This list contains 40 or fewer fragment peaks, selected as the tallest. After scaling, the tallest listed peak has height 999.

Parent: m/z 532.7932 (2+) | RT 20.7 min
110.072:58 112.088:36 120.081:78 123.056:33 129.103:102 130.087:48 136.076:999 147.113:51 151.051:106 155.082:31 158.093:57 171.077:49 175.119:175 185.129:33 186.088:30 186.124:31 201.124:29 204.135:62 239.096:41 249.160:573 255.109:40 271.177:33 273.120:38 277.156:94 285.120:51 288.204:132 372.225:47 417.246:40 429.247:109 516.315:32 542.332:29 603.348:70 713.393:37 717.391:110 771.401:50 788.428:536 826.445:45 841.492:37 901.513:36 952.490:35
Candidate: YIANSVELR (prob. 99%)
Modified residues: none; Formula: C47H77N13O15; Calculated monoisotopic mass: 1063.5662 Da; Matched intensity: 74%; Bond coverage: 8 of 8; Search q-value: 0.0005
Annotation:
- y(1), 175.119
- y(2), 288.204
- y(3), 417.246
- y(4), 516.315
- y(5), 603.348
- y(6), 717.391
- y(7), 788.428
- y(8), 901.513
- b(2), 277.156
- y(1)-NH3, 158.093
- y(2)-NH3, 271.177
- y(7)-NH3, 771.401
- a(2), 249.160
- internal-IA, 185.129
- internal-AN, 186.088
- internal-ANS-H2O, 255.109
- internal-ANS, 273.120
- imm(R-NH3), 112.088
- imm(Y), 136.076

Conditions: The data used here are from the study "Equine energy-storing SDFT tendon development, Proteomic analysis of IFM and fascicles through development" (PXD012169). Species sampled: Equus caballus. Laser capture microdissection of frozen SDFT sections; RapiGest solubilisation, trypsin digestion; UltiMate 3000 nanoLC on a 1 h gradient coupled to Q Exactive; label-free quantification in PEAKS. Sample conditions: material: superficial digital flexor tendon interfascicular matrix; time: foetus (6-9 months gestation). The protease used was trypsin. Source instrument: Q Exactive.